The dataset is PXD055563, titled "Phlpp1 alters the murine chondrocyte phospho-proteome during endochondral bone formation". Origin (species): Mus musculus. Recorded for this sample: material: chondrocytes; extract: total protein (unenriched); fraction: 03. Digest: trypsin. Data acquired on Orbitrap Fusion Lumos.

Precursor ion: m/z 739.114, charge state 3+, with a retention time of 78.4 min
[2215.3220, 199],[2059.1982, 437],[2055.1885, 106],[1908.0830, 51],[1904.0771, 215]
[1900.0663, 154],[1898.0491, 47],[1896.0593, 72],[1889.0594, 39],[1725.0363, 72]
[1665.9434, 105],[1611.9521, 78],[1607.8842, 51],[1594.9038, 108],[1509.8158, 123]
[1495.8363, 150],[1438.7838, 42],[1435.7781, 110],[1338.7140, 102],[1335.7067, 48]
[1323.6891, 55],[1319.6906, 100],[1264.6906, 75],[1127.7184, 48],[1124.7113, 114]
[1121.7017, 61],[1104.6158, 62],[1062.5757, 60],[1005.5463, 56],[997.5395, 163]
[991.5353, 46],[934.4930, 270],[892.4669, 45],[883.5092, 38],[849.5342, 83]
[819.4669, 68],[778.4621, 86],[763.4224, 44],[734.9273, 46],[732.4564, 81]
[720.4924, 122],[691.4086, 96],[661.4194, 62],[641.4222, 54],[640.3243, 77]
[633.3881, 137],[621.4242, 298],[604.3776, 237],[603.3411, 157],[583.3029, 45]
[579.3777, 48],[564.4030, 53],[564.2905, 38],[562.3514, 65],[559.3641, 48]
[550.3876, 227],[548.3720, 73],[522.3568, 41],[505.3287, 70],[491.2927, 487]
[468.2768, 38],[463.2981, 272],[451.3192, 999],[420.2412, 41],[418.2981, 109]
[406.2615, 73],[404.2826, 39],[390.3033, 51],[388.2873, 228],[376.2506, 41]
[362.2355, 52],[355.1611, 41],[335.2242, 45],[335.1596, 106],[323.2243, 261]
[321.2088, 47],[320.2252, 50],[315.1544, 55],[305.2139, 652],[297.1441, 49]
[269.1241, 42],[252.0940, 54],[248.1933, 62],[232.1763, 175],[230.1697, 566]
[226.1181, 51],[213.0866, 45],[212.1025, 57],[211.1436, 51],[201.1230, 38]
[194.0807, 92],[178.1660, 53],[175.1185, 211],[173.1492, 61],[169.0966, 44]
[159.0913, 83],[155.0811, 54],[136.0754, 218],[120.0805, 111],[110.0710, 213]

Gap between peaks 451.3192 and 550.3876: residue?
A difference of 99.0684 is observed; it matches valine (V), residue mass 99.0684.

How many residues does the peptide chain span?
Number of residues: 11.

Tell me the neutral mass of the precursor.
2214.320 Da = 3 × (m/z − 1.00728).

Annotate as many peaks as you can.
imm(W)	159.0913
intact tag	305.2139
y1	451.3192
a1	463.2981
b1	491.2927
y2	550.3876
b2	604.3776
y3	621.4242
y6++	641.4222
int(K[TMTpro]EV)	661.4194
b3	691.4086
y4	720.4924
int(K[TMTpro]EVA)	732.4564
int(SQDK[TMTpro])	763.4224
b4	819.4669
y5	849.5342
b5	934.4930
b7	1495.8363
b8	1594.9038
y9	1611.9521
b9	1665.9434
y10	1725.0363
prec	2215.3220

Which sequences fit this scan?
1) [TMTpro]-WISQDK[TMTpro]EVAVK[TMTpro] [99%]

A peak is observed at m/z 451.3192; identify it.
The peak at m/z 451.3192 is y1: the last residue (K), charge 1+.